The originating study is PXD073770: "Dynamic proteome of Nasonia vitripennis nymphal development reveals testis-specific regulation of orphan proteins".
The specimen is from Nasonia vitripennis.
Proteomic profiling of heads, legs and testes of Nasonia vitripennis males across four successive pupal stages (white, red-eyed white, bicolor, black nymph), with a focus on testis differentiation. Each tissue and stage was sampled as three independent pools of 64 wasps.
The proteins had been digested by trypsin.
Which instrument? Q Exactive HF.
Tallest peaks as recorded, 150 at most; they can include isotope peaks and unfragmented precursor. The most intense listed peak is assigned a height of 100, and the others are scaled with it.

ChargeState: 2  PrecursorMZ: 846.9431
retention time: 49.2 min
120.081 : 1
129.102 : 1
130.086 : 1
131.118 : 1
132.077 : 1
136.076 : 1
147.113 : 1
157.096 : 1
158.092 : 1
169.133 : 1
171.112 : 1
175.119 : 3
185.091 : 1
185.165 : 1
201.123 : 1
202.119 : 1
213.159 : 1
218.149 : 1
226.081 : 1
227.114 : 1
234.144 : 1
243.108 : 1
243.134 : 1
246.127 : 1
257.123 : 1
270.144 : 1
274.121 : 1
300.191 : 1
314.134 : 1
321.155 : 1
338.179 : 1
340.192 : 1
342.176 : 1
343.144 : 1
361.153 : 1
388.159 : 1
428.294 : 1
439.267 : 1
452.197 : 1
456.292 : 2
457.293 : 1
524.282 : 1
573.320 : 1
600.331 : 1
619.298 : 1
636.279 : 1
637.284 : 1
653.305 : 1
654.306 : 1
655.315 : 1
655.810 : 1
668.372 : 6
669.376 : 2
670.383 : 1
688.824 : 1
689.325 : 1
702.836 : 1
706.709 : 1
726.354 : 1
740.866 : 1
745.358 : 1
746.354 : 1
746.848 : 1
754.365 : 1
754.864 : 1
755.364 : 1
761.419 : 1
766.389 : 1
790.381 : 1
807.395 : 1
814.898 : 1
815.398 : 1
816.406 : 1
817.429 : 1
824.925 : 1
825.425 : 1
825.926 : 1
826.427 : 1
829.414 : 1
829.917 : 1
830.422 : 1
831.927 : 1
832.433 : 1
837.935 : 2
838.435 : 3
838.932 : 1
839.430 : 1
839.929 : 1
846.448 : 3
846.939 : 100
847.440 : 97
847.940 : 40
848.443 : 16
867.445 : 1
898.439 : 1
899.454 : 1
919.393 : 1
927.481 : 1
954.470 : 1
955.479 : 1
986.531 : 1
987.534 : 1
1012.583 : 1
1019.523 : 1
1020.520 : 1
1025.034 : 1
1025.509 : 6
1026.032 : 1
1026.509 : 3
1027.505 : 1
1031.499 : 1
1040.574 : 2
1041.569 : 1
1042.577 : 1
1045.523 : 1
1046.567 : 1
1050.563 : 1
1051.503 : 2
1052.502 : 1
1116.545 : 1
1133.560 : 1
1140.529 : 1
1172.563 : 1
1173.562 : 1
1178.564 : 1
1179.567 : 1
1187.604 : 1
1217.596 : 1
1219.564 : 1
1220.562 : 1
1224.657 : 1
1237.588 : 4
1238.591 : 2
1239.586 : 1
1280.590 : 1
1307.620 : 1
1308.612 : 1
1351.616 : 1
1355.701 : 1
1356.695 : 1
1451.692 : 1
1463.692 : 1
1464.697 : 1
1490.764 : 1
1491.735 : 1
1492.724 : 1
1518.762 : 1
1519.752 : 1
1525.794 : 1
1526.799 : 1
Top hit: VLSRPDASTLPSMYR (99%)
Mods: none
Formula: C73H121N21O23S
Cleavages seen: 12 of 14
Measured neutral mass: 1691.872 Da
Order not shown by the fragments: V1-L2, P11-S12
Fragment annotation: Y immonium (136.076) | internal PS-CO (157.096) | y1-NH3 (158.092) | y1 (175.119) | internal PS (185.091) | a2 (185.165) | internal LS (201.123) | b2 (213.159) | b3 (300.191) | y2-NH3 (321.155) | y2 (338.179) | b4-NH3 (439.267) | y3-NH3 (452.197) | b4 (456.292) | b4 13C (457.293) | y11^2 (619.298) | y5-NH3 (636.279) | y5-NH3 13C (637.284) | y5 (653.305) | y5 13C (654.306) | b6 (668.372) | b6 13C (669.376) | b6 13C2 (670.383) | y13^2 (740.866) | y6 (766.389) | parent-H2O^2 (837.935) | parent-NH3^2 (838.435) | parent-NH3^2 13C (838.932) | parent-NH3^2 13C2 (839.430) | parent-NH3^2 13C3 (839.929) | parent^2 (846.939) | parent^2 13C (847.440) | parent^2 13C2 (847.940) | parent^2 13C3 (848.443) | y7 (867.445) | b9 (927.481) | y8 (954.470) | y8 13C (955.479) | a10 (1012.583) | y9 (1025.509) | y9 13C (1026.509) | y9 13C2 (1027.505) | b10 (1040.574) | b10 13C (1041.569) | b10 13C2 (1042.577) | y10 (1140.529) | y11-H2O (1219.564) | y11-H2O 13C (1220.562) | b12 (1224.657) | y11 (1237.588) | y11 13C (1238.591) | y11 13C2 (1239.586) | b13 (1355.701) | b13 13C (1356.695) | y13-NH3 (1463.692) | y13-NH3 13C (1464.697) | a14 (1490.764) | b14 (1518.762)